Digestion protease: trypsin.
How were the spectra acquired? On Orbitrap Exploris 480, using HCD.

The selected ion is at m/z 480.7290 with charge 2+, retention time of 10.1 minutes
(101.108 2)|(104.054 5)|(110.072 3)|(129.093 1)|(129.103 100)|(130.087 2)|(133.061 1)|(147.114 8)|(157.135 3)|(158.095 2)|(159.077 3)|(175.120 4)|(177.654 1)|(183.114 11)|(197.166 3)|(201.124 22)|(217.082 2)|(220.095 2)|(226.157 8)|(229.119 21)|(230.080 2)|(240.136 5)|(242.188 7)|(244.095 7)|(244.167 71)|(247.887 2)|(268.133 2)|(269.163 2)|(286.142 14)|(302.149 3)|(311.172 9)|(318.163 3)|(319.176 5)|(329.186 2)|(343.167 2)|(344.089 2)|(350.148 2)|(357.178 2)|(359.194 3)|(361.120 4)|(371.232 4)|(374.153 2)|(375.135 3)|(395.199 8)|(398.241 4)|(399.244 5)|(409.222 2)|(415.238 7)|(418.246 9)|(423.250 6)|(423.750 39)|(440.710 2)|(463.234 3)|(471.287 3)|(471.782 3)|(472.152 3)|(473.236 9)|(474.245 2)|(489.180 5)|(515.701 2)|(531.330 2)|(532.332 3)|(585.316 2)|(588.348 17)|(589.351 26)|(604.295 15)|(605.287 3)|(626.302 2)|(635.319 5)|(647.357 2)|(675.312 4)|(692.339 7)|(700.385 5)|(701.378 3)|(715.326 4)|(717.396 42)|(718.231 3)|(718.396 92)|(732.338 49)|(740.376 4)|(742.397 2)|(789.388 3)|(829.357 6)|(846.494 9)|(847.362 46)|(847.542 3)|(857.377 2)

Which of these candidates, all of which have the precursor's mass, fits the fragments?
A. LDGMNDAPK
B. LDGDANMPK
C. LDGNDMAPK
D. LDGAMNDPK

D.

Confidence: 0.99
Identified fragments:
y1 +K 147.114
y2 +P 244.167
y3 +D 359.194
y4 +N 473.236
y6 +AM 675.312
y7 +G 732.338
y8 +D 847.362
b2 +LD 229.119
b3 +G 286.142
b4 +A 357.178
y1-H2O 129.103
y1-NH3 130.087
y2-H2O 226.157
y8-H2O 829.357
b3-H2O 268.133
a2 201.124
a4 329.186
internal DGA 244.095
internal MND 361.120
internal GAMN 374.153
internal DGAM 375.135
immonium K 101.108
immonium M 104.054